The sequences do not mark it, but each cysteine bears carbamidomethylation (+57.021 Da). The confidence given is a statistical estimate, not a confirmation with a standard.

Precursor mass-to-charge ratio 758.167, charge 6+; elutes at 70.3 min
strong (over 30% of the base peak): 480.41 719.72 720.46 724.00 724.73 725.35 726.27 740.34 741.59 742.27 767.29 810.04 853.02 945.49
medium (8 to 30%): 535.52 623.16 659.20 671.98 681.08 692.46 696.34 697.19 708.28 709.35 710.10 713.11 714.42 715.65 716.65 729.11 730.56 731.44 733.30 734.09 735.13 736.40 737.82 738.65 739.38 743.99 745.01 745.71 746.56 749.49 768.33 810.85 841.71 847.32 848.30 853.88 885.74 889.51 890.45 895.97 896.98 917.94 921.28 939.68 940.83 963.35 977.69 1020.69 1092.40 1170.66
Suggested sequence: T(ph)ASEPPLAPPVSEEEDEEEEEEEDDNEPPPVIAPRPEHTK 0.55; TAS(ph)EPPLAPPVSEEEDEEEEEEEDDNEPPPVIAPRPEHTK 0.30
The site of the modification is ambiguous.
From protein: Serine/threonine-protein kinase PAK 3 (Pak3, Q61036) | Taxon: Mus musculus | Measured neutral mass: 4542.958 Da
Fragment annotation under the best match:
742.27,p-H3PO4^6
767.29,y6+
853.02,y22+++
810.04,y21+++
847.32,b8+
768.33,y6+ isotope
848.30,b8+ isotope
749.49,y6-H2O+ or b8-H3PO4+

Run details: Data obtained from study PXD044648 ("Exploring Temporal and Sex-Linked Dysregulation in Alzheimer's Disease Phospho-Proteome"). This sample is of Mus musculus origin. Protease: trypsin. Instrument: LTQ Orbitrap Elite (fragmentation by CID). Expect fragment mass errors of up to 0.5 m/z.